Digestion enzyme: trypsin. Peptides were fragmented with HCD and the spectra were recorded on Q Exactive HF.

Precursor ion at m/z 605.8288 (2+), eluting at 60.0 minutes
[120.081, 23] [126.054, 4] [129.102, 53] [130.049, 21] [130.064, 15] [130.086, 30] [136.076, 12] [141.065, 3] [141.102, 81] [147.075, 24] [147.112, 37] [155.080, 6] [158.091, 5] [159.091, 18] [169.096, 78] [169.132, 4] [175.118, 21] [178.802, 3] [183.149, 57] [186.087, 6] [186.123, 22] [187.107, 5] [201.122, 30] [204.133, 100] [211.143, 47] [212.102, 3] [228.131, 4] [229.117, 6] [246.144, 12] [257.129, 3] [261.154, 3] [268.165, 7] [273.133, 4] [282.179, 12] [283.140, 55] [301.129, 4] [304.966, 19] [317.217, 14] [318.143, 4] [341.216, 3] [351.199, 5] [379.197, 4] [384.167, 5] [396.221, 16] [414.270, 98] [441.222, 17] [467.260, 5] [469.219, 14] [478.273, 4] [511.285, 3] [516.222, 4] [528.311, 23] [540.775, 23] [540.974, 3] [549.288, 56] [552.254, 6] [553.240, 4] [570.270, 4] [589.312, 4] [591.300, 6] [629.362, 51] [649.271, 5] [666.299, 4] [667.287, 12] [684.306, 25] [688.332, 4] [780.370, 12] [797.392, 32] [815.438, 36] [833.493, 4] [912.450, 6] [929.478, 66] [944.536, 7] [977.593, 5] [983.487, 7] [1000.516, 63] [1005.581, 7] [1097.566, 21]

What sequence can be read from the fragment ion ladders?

The precursor sits at m/z 605.8288 with charge 2+, so the neutral mass is 1209.643 Da.

y series, reading in from the C-terminus, initial value water plus a proton (19.018):
y1 147.112: +128.094 = K
y2 204.133: +57.021 = G
y3 317.217: +113.084 = L/I
y4 414.270: +97.053 = P
y5 528.311: +114.041 = N
y6 629.362: +101.051 = T
y7 815.438: +186.076 = W
y8 929.478: +114.040 = N
y9 1000.516: +71.038 = A
y10 1097.566: +97.050 = P
Final y -> MH+: 113.08 = L/I

The b series is read from the N-terminus and starts from a proton (1.007):
b2 211.143: +210.136 = possibly L/I + P (order not shown)
b3 282.179: +71.036 = A
b4 396.221: +114.042 = N
b? 797.392: +401.171 = an open gap

The matching peptide is IPANWTNPLGK; 1209.651 Da is its calculated mass. These steps cannot tell L from I.

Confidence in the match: 99%
Matched peaks: y2 204.133 | y4 414.270 | internal-PA-CO 141.102 | internal-PA 169.096 | y8 929.478 | y9 1000.516 | a2 183.149 | y10(2+) 549.288 | internal-PAN 283.140 | y1-H2O 129.102 | y6 629.362 | b2 211.143 | y1 147.112 | y7 815.438 | b7 797.392 | y1-NH3 130.086 | internal-PANWTN 684.306 | y10-NH3(2+) 540.775 | y5 528.311 | y2-H2O 186.123 | y10 1097.566 | imm(W) 159.091 | b4 396.221 | y3 317.217 | internal-PANW 469.219 | b7-NH3 780.370 | b3 282.179 | y9-NH3 983.487 | internal-PLG 268.165 | internal-AN 186.087 | y8-NH3 912.450 | y2-NH3 187.107 | internal-AN-CO 158.091 | internal-NW-CO 273.133 | b4-NH3 379.197 | internal-NW 301.129 | y5-NH3 511.285 | internal-NP 212.102